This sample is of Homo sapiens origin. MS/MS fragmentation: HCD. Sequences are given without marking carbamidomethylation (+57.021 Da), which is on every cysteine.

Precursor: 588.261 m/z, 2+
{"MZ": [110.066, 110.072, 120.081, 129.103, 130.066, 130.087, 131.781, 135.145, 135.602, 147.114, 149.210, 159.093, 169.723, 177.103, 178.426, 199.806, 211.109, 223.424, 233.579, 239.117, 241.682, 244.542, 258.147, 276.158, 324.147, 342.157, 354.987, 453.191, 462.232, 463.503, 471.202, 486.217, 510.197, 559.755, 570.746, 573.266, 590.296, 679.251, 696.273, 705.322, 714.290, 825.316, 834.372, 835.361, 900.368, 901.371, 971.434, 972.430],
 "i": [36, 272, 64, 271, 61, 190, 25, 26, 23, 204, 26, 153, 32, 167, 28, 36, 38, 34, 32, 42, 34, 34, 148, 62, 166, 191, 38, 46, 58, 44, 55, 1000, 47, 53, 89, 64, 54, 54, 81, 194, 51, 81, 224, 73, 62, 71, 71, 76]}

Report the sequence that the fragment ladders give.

Precursor (2+) at m/z 588.261: neutral mass 1174.507 Da.

The y ladder begins at 19.018 (water plus a proton) and is read from the C-terminus:
y1 147.114: +128.096 = K
y2 276.158: +129.044 = E
y3 462.232: +186.074 = W
y4 590.296: +128.064 = Q
y5 705.322: +115.026 = D
y6 834.372: +129.050 = E
y7 971.434: +137.062 = H
Step from the final y ion to the whole peptide (MH+): 204.08 = tentatively F + G, order unknown

Start at 1.007 (a proton) and follow the b series from the N-terminus:
b? 342.157: +341.150 = an open gap
b? 471.202: +129.045 = E
b? 714.290: +243.088 = tentatively D + Q, or E + N, or G + W, order unknown
b? 900.368: +186.078 = W
MH+ minus water minus the last b ion: 257.14 = tentatively A + W, or E + K, or R + T, order unknown

Sequence with mass gaps: [gap 204.08]HEDQWEK.

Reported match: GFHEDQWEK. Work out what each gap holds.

- GF: calculated 204.090, observed 204.08
Peptide mass: 1174.504 Da (calculated).

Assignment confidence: 99%
Peak labels: 110.07 = imm. H, 120.08 = imm. F, 129.10 = y1-18, 130.09 = y1-17, 147.11 = y1, 159.09 = imm. W, 177.10 = a2, 258.15 = y2-18, 276.16 = y2, 324.15 = b3-18, 342.16 = b3, 453.19 = b4-18, 462.23 = y3, 471.20 = b4, 486.22 = y7^2, 510.20 = int HEDQ, 559.76 = y8^2, 573.27 = y4-17, 590.30 = y4, 696.27 = b6-18, 705.32 = y5, 714.29 = b6, 834.37 = y6, 900.37 = b7, 901.37 = b7 isotope, 971.43 = y7, 972.43 = y7 isotope